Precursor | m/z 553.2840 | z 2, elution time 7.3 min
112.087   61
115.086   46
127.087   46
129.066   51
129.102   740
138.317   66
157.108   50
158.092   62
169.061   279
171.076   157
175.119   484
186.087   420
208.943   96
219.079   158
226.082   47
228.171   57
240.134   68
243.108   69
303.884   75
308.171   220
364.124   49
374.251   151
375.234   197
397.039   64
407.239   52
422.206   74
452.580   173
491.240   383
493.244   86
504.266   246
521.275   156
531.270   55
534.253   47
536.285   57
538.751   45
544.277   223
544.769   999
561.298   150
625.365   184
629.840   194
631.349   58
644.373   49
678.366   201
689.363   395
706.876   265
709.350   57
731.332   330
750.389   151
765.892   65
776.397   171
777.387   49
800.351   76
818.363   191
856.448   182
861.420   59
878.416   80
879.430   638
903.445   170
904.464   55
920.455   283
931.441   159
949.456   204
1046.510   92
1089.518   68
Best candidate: RATSEGESLR
Chance of being right: 99%
Next best: none
Chemical formula: C43H76N16O18
Error: +1.0 ppm
Intensity explained: 30%
Backbone bonds with an ion: 6 of 9
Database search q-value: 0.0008
Organism: Homo sapiens
Order not fixed by the main ion series: T3-E5, G6-E7
Labelled peaks: 175.119: y1 | 375.234: y3 | 561.298: y5 | 878.416: y8 | 949.456: y9 | 731.332: b7 | 818.363: b8 | 931.441: b9 | 157.108: y1-H2O | 158.092: y1-NH3 | 800.351: b8-H2O | 544.277: precursor-H2O(2+) | 544.769: precursor-NH3(2+) | 112.087: immonium R-NH3
Likely co-fragmented peptide: GQGSSPVAM(ox)QK/2 at m/z 553.27, with 186.087: b2 | 243.108: b3 | 422.206: y3 | 493.244: y4 | 689.363: y6 | 776.397: y7 | 920.455: y9

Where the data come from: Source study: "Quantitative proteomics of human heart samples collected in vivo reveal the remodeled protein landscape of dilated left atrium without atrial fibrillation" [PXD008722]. Biological source: Homo sapiens. Sample conditions: material: right atrium biopsy; clinical group: mitral valve regurgitation; fraction: 5. Proteolytic enzyme: trypsin. Data were collected with HCD fragmentation on Q Exactive.